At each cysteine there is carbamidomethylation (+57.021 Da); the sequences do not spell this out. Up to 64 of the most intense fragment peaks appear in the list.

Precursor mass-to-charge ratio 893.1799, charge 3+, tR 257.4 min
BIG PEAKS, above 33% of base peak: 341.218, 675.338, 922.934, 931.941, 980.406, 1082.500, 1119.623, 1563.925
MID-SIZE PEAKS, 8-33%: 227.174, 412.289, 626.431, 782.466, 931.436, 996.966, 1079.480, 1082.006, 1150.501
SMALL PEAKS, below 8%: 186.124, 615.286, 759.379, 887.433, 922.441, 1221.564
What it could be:
* ILNVPVTYVDPGQSLAAALEPLLRK [about even]
Ion assignments:
227.174: b(2)
341.218: b(3)
626.431: y(5)
675.338: int PVTYVD
782.466: y(15)^2+
1119.623: y(21)^2+
1563.925: y(15)

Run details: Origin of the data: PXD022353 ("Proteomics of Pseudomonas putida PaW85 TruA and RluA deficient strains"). Source species: Pseudomonas putida KT2440. Sample details: strain: PaW85 (KT2440 isogenic); material: whole cells; genotype: rluA deletion; medium: M9 glucose + casamino acids; time: mid-log phase. enzyme=trypsin. MS used: LTQ Orbitrap XL.